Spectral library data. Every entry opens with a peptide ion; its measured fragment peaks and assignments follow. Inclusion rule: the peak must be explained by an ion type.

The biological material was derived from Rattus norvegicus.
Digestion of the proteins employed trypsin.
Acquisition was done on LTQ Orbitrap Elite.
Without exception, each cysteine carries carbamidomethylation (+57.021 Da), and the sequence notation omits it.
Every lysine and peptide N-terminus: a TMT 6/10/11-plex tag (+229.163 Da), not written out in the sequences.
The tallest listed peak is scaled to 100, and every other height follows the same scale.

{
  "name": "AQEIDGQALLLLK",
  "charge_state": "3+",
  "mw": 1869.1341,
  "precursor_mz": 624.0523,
  "productMz": [101.071, 230.170, 376.276, 429.266, 489.360, 558.310, 602.443, 671.391, 715.537, 786.421, 843.449, 971.502, 1042.534],
  "height": [11, 38, 100, 10, 73, 34, 54, 28, 13, 33, 12, 33, 34],
  "assignment": ["imm(Q)", "whole tag", "y1", "b2", "y2", "b3", "y3", "b4", "y4", "b5", "b6", "b7", "b8"]
}
Certainty: 99%

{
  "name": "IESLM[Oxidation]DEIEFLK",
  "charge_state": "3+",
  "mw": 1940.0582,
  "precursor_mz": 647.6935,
  "productMz": [230.170, 376.275, 489.363, 636.432, 672.418, 765.479, 1063.539],
  "height": [44, 100, 48, 48, 75, 44, 47],
  "assignment": ["whole tag", "y1", "y2", "y3", "b4", "y4", "b7"]
}
Certainty: 99%

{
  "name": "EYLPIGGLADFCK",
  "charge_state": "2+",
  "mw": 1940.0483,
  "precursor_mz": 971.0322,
  "productMz": [230.170, 331.218, 359.213, 376.276, 494.281, 522.276, 536.312, 607.366, 635.360, 683.374, 732.420, 798.414, 845.504, 869.450, 959.547, 1096.567],
  "height": [100, 25, 55, 68, 20, 84, 8, 29, 60, 36, 7, 9, 6, 11, 6, 26],
  "assignment": ["whole tag", "a1", "b1", "y1", "a2", "b2", "y2", "a3", "b3", "y3", "b4", "y4", "b5", "y5", "b7", "y8"]
}
Certainty: 99%